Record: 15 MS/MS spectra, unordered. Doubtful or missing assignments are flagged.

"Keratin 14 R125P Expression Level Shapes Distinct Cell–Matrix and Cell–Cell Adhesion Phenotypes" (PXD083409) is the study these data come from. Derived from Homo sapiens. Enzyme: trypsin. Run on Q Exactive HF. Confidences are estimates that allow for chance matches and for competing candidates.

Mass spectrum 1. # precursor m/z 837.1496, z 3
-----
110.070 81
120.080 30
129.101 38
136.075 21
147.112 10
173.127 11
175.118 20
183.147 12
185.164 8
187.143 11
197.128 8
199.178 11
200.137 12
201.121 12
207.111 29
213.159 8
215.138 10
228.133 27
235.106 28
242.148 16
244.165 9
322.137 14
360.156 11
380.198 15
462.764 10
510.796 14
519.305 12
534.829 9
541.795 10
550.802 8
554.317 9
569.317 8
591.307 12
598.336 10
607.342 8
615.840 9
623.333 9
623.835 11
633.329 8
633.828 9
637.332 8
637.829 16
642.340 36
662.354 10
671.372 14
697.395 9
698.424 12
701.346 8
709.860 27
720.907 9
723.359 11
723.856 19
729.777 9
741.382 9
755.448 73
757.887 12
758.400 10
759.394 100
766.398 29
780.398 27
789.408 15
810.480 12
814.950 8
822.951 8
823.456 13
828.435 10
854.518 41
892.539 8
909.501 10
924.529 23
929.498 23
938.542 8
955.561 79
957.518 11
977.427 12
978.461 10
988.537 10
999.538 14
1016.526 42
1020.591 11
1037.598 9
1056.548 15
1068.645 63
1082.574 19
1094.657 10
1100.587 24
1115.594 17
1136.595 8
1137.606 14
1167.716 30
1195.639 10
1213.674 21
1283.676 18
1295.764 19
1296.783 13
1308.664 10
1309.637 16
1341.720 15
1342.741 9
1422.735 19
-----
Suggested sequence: SFSPLKEPLTIQVLTVGNALRPK picked at isotope +1
Confidence: good, 90%
Chemical formula: C115H194N30O32
Bond coverage: 14 of 22
Fragment matches: y_1 147.112, y_2 244.165, y_6 698.424, y_7 755.448, y_8 854.518, y_9 955.561, y_10 1068.645, y_10(2+) 534.829, y_11 1167.716, y_12 1295.764, y_20(3+) 729.777, b_2 235.106, b_3 322.137, b_7 789.408, b_9 999.538, b_10 1100.587, b_10(2+) 550.802, b_11 1213.674, b_11(2+) 607.342, b_12 1341.720, b_12(2+) 671.372, b_13(2+) 720.907, y_1-H2O 129.101, y_9-NH3 938.542, b_10-H2O 1082.574, b_10-H2O(2+) 541.795, b_11-H2O(2+) 598.336, b_12-H2O(2+) 662.354, a_2 207.111, imm(F) 120.080

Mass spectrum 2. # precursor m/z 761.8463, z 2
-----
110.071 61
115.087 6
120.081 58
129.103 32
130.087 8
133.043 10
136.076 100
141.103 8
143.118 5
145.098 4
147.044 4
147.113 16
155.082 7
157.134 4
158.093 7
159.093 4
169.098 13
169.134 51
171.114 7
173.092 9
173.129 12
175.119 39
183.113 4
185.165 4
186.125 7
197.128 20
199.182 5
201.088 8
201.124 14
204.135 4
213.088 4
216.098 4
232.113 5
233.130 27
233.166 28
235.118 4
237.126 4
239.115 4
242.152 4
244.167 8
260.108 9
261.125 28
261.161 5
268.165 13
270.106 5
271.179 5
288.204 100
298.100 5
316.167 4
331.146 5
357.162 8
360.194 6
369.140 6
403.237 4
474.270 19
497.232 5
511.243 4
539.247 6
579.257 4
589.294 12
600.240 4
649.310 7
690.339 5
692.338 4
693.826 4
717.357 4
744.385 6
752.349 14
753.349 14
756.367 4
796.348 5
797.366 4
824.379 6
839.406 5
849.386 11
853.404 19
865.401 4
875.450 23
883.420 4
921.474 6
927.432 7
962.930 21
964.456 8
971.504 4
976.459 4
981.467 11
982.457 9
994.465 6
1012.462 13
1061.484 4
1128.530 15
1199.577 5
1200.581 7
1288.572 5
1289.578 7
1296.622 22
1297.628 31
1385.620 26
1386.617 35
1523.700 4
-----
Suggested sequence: HPC(cam)FQTYDADLR
Confidence: good, 90%
Chemical formula: C66H95N19O21S
Bond coverage: 11 of 11
Fragment matches: y_1 175.119, y_2 288.204, y_3 403.237, y_4 474.270, y_5 589.294, y_6 752.349, y_7 853.404, y_8 981.467, y_9 1128.530, y_10 1288.572, y_11 1385.620, b_2 235.118, y_1-NH3 158.093, y_2-NH3 271.179, y_8-NH3 964.456, imm(H) 110.071, imm(F) 120.081, imm(C(cam)) 133.043, imm(Y) 136.076, y_10 13C 1289.578, y_11 13C 1386.617

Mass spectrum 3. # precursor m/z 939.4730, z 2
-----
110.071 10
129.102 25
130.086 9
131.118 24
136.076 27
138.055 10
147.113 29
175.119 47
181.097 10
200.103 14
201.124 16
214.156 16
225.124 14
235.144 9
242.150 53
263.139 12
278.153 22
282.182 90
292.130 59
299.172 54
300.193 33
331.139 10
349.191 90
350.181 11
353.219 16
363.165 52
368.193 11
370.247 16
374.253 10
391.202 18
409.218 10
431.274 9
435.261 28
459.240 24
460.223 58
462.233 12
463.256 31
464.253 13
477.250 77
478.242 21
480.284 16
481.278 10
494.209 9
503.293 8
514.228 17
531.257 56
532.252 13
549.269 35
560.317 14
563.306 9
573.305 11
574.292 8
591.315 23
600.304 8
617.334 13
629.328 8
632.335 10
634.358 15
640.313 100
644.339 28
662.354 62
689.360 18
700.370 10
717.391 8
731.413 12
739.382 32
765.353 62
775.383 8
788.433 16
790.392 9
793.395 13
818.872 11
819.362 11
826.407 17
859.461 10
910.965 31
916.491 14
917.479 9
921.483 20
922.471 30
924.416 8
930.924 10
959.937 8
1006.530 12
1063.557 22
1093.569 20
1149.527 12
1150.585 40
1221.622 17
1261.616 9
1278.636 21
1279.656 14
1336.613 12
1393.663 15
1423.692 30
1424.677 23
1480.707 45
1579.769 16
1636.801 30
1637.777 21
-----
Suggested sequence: LQGVSDQSFQVEEAK(cam)R
Confidence: fair, 70%
Fragment matches: y_1 175.119, y_3 431.274, y_4 560.317, y_5 689.360, y_6 788.433, y_7 916.491, y_8 1063.557, y_9 1150.585, y_10 1278.636, y_11 1393.663, y_12 1480.707, y_13 1579.769, y_13(2+) 790.392, y_14 1636.801, b_2 242.150, b_3 299.172, b_6 600.304, y_10-NH3 1261.616, b_2-NH3 225.124, a_2 214.156, int QSF 363.165, int SFQV 462.233

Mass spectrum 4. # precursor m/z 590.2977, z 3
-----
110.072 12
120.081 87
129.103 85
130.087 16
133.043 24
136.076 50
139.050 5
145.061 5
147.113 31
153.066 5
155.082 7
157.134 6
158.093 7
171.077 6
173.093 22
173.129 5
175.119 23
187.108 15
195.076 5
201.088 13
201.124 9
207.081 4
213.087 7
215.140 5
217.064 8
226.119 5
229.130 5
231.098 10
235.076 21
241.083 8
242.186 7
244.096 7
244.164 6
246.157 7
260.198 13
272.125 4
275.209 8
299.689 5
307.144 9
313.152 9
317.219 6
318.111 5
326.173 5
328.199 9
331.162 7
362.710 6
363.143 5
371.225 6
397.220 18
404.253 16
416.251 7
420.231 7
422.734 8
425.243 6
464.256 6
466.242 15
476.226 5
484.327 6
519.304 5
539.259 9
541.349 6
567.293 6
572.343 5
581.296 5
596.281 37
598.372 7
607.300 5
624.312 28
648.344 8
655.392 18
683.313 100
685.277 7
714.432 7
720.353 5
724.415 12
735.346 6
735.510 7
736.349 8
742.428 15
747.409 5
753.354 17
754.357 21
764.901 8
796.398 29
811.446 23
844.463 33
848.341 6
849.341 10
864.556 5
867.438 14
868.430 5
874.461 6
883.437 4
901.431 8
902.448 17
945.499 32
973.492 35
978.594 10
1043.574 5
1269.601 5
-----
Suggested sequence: R(me)ISIGGGSC(cam)AISGGYGSR
Confidence: good, 85%
Chemical formula: C72H121N25O25S
Bond coverage: 11 of 17
Fragment matches: y_1 175.119, y_5 539.259, y_6 596.281, y_7 683.313, y_8 796.398, y_9 867.438, b_4 484.327, b_5 541.349, b_6 598.372, b_6(2+) 299.689, b_7 655.392, b_7(2+) 328.199, b_8 742.428, b_9 902.448, b_10 973.492, y_1-NH3 158.093, b_8-H2O 724.415, b_8-H2O(2+) 362.710, b_13-NH3(2+) 607.300, a_8 714.432, a_9 874.461, a_10 945.499, imm(C(cam)) 133.043, imm(Y) 136.076

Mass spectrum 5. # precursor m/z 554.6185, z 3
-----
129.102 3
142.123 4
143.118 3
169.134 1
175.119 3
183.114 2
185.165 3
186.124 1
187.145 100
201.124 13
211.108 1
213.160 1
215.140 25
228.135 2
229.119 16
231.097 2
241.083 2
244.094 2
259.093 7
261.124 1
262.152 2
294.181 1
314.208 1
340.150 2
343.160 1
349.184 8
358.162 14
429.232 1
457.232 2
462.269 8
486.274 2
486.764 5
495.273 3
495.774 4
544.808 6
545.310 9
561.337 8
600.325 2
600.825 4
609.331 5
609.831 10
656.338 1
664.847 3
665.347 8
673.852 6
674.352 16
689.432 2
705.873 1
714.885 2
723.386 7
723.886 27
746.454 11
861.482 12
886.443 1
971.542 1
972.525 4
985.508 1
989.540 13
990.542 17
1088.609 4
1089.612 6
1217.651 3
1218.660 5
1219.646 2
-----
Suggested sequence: NISEELDN(deam)LIKMNK
Confidence: speculative, 30%
Other contenders: NISEELDNLIKMN(deam)K [speculative, 25%]
Fragment matches under the best match: y_6 746.454, y_7 861.482, y_9 1089.612, y_9(2+) 545.310, y_10 1218.660, y_10(2+) 609.831, y_11(2+) 674.352, b_2 228.135, y_1-H2O 129.102, y_10-H2O(2+) 600.825, y_11-H2O(2+) 665.347, b_2-NH3 211.108

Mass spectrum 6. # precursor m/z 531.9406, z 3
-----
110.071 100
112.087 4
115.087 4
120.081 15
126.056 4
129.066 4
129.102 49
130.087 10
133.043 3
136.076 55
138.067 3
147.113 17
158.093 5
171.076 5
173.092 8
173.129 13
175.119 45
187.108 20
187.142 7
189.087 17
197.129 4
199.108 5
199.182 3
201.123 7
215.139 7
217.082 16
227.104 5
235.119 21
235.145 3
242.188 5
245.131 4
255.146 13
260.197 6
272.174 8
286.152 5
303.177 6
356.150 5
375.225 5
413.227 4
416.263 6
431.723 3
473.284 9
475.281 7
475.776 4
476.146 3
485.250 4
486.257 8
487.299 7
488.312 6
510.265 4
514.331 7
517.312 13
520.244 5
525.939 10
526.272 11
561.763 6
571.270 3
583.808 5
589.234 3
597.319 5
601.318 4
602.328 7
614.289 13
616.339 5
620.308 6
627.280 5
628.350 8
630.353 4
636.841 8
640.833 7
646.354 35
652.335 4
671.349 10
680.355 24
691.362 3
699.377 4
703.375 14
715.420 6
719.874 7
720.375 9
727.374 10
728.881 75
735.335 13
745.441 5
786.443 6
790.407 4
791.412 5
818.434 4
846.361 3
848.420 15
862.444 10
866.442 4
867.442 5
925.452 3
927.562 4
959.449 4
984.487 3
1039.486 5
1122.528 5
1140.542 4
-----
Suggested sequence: HPSAHDVILEGAGLR and a sodium ion in place of a proton (+21.982 Da), position not fixed by the fragments
Confidence: good, 90%
Fragment matches: y_1 175.119, y_4 416.263, y_5 473.284, y_6 602.328, y_9 927.562, y_11(2+) 601.318, y_12(2+) 636.841, y_13(2+) 680.355, y_14(2+) 728.881, y_14(3+) 486.257, b_2 235.119, y_1-NH3 158.093, y_13-H2O(2+) 671.349, y_14-H2O(2+) 719.874, y_14-NH3(2+) 720.375, precursor-H2O(3+) 525.939, precursor-NH3(3+) 526.272, imm(H) 110.071, imm(R-NH3) 112.087

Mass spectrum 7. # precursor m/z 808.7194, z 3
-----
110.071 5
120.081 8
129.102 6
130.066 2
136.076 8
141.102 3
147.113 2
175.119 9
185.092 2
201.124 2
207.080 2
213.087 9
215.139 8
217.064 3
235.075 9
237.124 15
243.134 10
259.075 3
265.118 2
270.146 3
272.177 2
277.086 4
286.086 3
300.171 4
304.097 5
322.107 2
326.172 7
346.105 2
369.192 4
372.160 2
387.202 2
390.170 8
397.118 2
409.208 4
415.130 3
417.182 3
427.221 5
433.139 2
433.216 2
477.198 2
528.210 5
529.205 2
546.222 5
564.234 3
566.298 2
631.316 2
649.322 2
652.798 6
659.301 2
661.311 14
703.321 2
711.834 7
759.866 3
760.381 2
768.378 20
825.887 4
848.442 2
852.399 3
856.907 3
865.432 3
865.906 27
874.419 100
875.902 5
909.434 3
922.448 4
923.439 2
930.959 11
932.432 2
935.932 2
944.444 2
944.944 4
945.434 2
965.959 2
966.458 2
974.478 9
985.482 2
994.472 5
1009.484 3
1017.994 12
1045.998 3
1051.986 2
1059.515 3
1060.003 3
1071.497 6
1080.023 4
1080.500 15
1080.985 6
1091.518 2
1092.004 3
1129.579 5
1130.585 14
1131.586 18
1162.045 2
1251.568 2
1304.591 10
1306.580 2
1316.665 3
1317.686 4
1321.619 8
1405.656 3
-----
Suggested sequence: LEM(ox)SSLPDLTPT(fo)FNKLC(cam)GNSR
Confidence: tentative, 50%
Other contenders: LEM(ox)SSLPDLTPTFNKLC(cam)GNS(fo)R [speculative, 20%]
Fragment matches under the best match: y_1 175.119, y_4 433.216, y_11 1321.619, y_11(2+) 661.311, y_12(2+) 711.834, y_13(2+) 768.378, y_14(2+) 825.887, y_15(2+) 874.419, y_16(2+) 930.959, y_17(2+) 974.478, y_18(2+) 1017.994, y_19(2+) 1091.518, b_2 243.134, b_3 390.170, b_4 477.198, b_5 564.234, y_7-NH3(2+) 409.208, y_11-NH3 1304.591, y_11-NH3(2+) 652.798, y_12-NH3 1405.656, y_12-NH3(2+) 703.321, y_13-NH3(2+) 759.866, y_15-H2O(2+) 865.432, y_15-NH3(2+) 865.906, y_16-NH3(2+) 922.448, y_17-NH3(2+) 965.959, y_18-NH3(2+) 1009.484, y_19-CH4SO(2+) 1059.515, b_3-CH4SO 326.172, b_3-H2O 372.160, b_5-H2O 546.222, b_6-H2O 659.301, a_2 215.139, int PD-CO 185.092, int SL 201.124, int M(ox)S-CO 207.080, int PD 213.087, int M(ox)S-H2O 217.064, int M(ox)S 235.075, int EM(ox)-H2O 259.075, int EM(ox) 277.086, int M(ox)SS 322.107, imm(F) 120.081, y_17-NH3(2+) 13C 966.458

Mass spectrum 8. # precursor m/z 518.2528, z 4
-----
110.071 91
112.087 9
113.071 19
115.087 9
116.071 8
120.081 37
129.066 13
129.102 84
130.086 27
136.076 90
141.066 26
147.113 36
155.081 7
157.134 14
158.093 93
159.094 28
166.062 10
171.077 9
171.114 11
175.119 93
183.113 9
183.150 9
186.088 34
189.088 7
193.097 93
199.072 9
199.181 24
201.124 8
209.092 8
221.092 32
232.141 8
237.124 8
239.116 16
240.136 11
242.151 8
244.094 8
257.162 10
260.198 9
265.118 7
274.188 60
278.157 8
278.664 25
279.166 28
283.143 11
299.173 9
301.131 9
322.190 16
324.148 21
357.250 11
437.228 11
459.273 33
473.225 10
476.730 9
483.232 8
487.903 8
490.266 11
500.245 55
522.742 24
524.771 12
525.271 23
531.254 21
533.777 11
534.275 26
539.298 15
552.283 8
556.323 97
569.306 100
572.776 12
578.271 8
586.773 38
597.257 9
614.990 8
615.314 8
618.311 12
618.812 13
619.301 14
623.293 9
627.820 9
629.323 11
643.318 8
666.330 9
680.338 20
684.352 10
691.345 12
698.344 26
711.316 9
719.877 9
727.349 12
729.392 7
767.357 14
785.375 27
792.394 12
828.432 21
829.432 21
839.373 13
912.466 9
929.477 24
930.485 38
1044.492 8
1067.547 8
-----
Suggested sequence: GYLNKDTHDQLSEPS(-h2o)EVR
Confidence: tentative, 55%
Other contenders: GYLNKDTHDQLSEPSE(-h2o)VR [speculative, 30%]
Fragment matches under the best match: y_1 175.119, y_2 274.188, y_5 569.306, y_6 698.344, y_7 785.375, b_2 221.092, b_6 691.345, b_7 792.394, b_9 1044.492, b_9(2+) 522.742, b_10(2+) 586.773, b_11(2+) 643.318, y_1-NH3 158.093, y_2-NH3 257.162, y_5-NH3 552.283, y_6-H2O 680.338, a_2 193.097, imm(H) 110.071, imm(R-NH3) 112.087, imm(Y) 136.076, y_1-NH3 13C 159.094

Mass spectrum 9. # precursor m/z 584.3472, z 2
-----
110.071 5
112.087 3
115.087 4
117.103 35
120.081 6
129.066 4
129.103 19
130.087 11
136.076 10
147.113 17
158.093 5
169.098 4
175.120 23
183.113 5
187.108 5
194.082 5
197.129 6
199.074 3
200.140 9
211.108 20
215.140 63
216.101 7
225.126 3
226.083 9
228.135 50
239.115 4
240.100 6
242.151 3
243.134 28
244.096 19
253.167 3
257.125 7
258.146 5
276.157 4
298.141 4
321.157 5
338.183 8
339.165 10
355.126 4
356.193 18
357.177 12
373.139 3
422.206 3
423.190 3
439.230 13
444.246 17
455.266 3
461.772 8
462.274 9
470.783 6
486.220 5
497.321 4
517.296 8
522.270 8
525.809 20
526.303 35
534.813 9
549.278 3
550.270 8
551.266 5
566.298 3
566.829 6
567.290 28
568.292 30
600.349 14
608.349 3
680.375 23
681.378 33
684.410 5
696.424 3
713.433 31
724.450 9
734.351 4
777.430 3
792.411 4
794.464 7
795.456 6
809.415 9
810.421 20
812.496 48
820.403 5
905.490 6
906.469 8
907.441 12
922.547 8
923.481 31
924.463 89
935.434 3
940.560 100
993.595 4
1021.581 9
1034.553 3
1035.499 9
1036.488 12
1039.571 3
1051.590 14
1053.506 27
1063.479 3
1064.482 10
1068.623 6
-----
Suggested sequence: VQQVLRPAEK
Confidence: firm, 99%
Chemical formula: C51H90N16O15
Bond coverage: 8 of 9
Fragment matches: y_1 147.113, y_2 276.157, y_4 444.246, y_5 600.349, y_6 713.433, y_7 812.496, y_8 940.560, y_8(2+) 470.783, y_9 1068.623, y_9(2+) 534.813, b_2 228.135, b_3 356.193, b_4 455.266, b_6 724.450, b_9 1021.581, y_1-H2O 129.103, y_1-NH3 130.087, y_2-H2O 258.146, y_8-H2O 922.547, y_8-NH3(2+) 462.274, y_9-NH3 1051.590, y_9-H2O(2+) 525.809, y_9-NH3(2+) 526.303, b_2-NH3 211.108, b_3-H2O 338.183, b_3-NH3 339.165, a_2 200.140, int PAE 298.141, int QVLR 497.321, imm(R-NH3) 112.087

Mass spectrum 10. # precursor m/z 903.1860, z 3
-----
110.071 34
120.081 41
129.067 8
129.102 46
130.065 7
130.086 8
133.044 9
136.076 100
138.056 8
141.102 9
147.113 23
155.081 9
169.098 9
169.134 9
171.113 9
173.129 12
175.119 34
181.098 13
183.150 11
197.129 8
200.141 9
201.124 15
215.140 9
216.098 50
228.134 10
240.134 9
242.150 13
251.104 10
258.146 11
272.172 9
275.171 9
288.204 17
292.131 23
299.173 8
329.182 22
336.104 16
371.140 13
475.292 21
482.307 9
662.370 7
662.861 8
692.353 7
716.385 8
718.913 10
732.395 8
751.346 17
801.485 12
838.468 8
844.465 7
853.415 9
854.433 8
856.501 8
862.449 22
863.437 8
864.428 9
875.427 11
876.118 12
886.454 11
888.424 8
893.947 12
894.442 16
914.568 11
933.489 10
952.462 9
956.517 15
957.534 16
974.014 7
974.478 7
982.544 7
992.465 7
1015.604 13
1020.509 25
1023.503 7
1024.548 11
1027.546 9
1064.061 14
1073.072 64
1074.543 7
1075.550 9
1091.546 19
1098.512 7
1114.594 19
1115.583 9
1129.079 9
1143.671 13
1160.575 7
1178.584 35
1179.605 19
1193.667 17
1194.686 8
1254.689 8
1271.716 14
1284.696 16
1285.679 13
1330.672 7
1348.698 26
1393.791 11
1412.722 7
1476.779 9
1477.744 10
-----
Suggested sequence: KLKQ(deam)EVSPALNNLQQTLNIVTVQK
Confidence: tentative, 40%
Other contenders: KLKQEVSPALN(deam)NLQQTLNIVTVQK [speculative, 30%]; KLKQEVSPALNN(deam)LQQTLNIVTVQK [speculative, 15%]
Fragment matches under the best match: y_1 147.113, y_2 275.171, y_4 475.292, y_7 801.485, y_8 914.568, y_9 1015.604, y_10 1143.671, y_11 1271.716, b_9 982.544, b_12(2+) 662.370, b_13(2+) 718.913, y_1-H2O 129.102, y_1-NH3 130.086, y_2-NH3 258.146, y_11-NH3 1254.689, b_4-NH3 482.307, b_15-NH3(2+) 838.468

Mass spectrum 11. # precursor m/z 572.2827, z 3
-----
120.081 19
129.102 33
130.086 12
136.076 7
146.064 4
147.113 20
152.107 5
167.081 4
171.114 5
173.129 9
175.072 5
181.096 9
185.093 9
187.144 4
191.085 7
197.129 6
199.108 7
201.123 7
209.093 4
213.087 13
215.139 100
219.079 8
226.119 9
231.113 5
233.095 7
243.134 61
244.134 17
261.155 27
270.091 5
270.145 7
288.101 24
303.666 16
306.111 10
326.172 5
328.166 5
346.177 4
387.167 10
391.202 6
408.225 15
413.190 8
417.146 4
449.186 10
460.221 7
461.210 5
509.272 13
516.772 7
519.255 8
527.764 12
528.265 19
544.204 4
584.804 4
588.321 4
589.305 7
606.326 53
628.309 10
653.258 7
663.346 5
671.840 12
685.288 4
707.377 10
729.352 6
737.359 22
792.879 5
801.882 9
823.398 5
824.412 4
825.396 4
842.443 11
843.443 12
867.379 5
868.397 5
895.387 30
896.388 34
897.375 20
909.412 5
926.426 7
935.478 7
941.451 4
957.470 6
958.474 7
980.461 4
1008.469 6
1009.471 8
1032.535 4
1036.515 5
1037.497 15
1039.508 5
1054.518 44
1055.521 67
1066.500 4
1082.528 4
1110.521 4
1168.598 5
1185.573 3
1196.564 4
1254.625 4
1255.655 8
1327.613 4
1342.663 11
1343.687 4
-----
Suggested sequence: LEMSSLPDLTPTFNK and a sodium ion in place of a proton (+21.982 Da), position not fixed by the fragments
Confidence: good, 90%
Fragment matches: y_1 147.113, y_2 261.155, y_3 408.225, y_4 509.272, y_5 606.326, y_5(2+) 303.666, y_6 707.377, y_8 957.470, y_9 1054.518, y_9(2+) 527.764, y_11 1254.625, b_2 243.134, b_4 461.210, b_8 895.387, b_9 1008.469, y_1-H2O 129.102, y_1-NH3 130.086, y_3-NH3 391.202, y_5-NH3 589.305, y_9-H2O 1036.515, y_9-NH3 1037.497, y_9-NH3(2+) 519.255, a_2 215.139, a_3 346.177, int TP-CO 171.114, int SL-CO 173.129, int SS 175.072, int TP-H2O 181.096, int MS-CO 191.085, int TP 199.108, int SL 201.123, int MS 219.079, int MSS-H2O 288.101, int MSS 306.111, int PTFN 460.221, imm(F) 120.081, b_8 13C 896.388, y_8 13C 958.474

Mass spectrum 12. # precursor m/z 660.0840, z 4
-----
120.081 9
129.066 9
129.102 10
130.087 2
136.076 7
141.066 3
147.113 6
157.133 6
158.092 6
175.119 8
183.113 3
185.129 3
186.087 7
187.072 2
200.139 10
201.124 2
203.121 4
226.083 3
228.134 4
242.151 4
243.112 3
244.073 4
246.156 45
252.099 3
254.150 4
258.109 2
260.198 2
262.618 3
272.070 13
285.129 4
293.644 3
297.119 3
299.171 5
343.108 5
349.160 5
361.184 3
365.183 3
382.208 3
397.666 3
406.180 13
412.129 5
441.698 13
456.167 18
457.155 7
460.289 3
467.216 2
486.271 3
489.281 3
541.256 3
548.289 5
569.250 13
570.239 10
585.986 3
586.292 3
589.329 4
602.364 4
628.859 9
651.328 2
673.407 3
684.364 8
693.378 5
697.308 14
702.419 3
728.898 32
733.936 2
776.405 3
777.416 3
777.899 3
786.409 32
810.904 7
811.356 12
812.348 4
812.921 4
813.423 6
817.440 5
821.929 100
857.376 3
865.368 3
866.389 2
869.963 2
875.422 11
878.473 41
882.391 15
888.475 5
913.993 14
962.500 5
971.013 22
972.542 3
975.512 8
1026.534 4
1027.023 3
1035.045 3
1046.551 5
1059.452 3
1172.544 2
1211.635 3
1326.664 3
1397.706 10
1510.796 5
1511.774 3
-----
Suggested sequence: unassigned

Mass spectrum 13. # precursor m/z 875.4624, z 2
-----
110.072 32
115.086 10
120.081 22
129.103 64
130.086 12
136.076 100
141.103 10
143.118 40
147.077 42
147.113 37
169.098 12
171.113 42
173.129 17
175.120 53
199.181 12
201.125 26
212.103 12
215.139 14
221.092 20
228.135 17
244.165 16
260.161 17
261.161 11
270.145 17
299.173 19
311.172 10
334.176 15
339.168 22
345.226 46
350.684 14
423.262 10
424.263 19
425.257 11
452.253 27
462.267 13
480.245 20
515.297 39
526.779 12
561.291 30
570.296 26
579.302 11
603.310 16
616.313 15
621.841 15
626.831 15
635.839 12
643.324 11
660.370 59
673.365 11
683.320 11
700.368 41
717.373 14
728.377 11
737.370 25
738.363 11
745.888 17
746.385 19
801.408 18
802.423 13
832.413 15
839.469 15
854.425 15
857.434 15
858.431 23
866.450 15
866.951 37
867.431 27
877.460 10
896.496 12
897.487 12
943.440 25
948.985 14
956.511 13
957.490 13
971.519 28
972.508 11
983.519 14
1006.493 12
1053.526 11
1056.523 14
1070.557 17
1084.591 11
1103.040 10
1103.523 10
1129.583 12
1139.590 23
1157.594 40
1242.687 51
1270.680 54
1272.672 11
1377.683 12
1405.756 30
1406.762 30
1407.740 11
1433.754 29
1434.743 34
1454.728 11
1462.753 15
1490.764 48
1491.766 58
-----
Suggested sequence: LSSARPGGLGSSSLYGLGA
Confidence: firm, 99%
Chemical formula: C75H124N22O26
Bond coverage: 12 of 18
Fragment matches: y_2 147.077, y_3 260.161, y_5 480.245, y_9 854.425, y_16 1462.753, b_2 201.125, b_5 515.297, b_9 839.469, b_10 896.496, b_11 983.519, b_12 1070.557, b_13 1157.594, b_13(2+) 579.302, b_14 1270.680, b_14(2+) 635.839, b_15 1433.754, b_15(2+) 717.373, b_16 1490.764, b_16(2+) 745.888, b_17(2+) 802.423, y_4-H2O 299.173, b_3-H2O 270.145, b_12-NH3 1053.526, b_12-H2O(2+) 526.779, b_13-H2O 1139.590, b_13-H2O(2+) 570.296, b_14-H2O(2+) 626.831, b_16-NH3(2+) 737.370, a_2 173.129, a_14 1242.687, precursor-H2O(2+) 866.450, precursor-NH3(2+) 866.951, int PGG 212.103, int GGL 228.135, int LYG 334.176, imm(Y) 136.076, b_16(2+) 13C 746.385, b_16 13C 1491.766

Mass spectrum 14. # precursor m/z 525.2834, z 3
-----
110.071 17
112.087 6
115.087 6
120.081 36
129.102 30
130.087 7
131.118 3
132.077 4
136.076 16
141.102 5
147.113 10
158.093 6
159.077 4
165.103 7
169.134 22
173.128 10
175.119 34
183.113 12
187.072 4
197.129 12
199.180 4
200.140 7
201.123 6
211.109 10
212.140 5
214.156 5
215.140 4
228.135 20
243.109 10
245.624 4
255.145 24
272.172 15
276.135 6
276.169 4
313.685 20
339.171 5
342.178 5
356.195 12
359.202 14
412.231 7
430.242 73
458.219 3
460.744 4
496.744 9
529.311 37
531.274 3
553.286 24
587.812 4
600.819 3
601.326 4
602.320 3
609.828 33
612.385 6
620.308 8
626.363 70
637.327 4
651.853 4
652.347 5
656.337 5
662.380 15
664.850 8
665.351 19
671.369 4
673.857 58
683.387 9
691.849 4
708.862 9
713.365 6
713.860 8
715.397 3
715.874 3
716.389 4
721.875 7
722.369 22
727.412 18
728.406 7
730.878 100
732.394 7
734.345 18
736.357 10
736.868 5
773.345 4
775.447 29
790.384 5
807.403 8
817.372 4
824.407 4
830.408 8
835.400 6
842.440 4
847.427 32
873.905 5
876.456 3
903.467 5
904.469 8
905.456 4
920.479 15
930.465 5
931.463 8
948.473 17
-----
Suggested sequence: none found

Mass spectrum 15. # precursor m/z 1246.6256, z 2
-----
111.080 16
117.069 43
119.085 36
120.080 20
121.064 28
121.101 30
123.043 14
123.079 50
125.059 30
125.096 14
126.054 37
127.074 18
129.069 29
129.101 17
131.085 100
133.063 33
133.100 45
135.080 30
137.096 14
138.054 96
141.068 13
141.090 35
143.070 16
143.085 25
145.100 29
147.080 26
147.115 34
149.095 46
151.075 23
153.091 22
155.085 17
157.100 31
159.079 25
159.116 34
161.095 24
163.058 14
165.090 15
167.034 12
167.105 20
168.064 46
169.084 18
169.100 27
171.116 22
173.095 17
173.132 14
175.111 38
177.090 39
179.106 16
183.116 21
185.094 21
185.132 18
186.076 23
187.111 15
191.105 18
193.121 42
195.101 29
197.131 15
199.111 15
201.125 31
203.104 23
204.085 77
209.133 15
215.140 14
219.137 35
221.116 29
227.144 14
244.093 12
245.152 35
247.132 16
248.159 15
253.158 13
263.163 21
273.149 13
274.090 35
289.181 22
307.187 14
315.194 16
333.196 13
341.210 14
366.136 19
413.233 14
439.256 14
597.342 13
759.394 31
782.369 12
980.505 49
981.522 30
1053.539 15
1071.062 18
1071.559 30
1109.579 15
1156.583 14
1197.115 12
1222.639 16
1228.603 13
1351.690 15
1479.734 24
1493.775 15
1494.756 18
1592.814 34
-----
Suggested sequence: VPGDQ(deam)TSTIIQELEPGVEYFIR
Confidence: tentative, 45%
Other contenders: VPGDQTSTIIQELEPGVEYFIR picked at isotope +1 [speculative, 10%]
Fragment matches under the best match: y_8 980.505, y_9 1109.579, y_10 1222.639, y_11 1351.690, y_12 1479.734, y_13 1592.814, y_21(2+) 1197.115, b_2 197.131, y_18-H2O(2+) 1053.539, b_14-H2O 1494.756, imm(F) 120.080